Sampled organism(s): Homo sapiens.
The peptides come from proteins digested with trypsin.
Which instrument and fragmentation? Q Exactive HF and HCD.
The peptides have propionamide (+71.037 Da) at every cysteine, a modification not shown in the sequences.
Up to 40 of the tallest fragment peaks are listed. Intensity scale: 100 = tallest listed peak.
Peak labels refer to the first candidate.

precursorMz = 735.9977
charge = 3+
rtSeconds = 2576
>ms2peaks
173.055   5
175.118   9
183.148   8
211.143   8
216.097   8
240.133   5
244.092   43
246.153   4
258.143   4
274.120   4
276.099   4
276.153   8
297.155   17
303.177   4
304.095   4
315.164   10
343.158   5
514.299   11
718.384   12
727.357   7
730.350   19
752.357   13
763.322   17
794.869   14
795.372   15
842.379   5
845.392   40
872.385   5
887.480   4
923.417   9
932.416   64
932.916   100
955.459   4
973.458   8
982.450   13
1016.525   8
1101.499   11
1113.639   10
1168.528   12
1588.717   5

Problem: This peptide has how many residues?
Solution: Residue count: 19.

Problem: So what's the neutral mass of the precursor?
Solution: Taking the proton mass 1.00728 off the m/z and then multiplying by 3 gives 2204.971 Da.

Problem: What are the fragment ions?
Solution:
932.92  y15++ 13C
932.42  y15++
244.09  b3
845.39  y14++
730.35  y12++
763.32  y6
795.37  y13++ 13C
794.87  y13++
315.16  a4
923.42  y15-H2O++
973.46  y8
276.15  y2
183.15  internal PL-CO
216.10  a3
211.14  internal PL
173.06  b2
343.16  b4
1588.72  y13
276.10  internal CT
274.12  internal VC
258.14  y2-H2O
304.10  internal CE

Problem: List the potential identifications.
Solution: GDAVCTESGWRPLPSCEEK
Match probability: 0.90

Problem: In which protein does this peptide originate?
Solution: Complement factor H (CFH, P08603), residues 247 to 265.

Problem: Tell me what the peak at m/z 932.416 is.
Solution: The peak at m/z 932.416 is assigned to y15++, which represents the last 15 residues (CTESGWRPLPSCEEK), charge 2+.

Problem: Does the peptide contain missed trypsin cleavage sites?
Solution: No.

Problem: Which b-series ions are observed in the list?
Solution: b2, b3 and b4.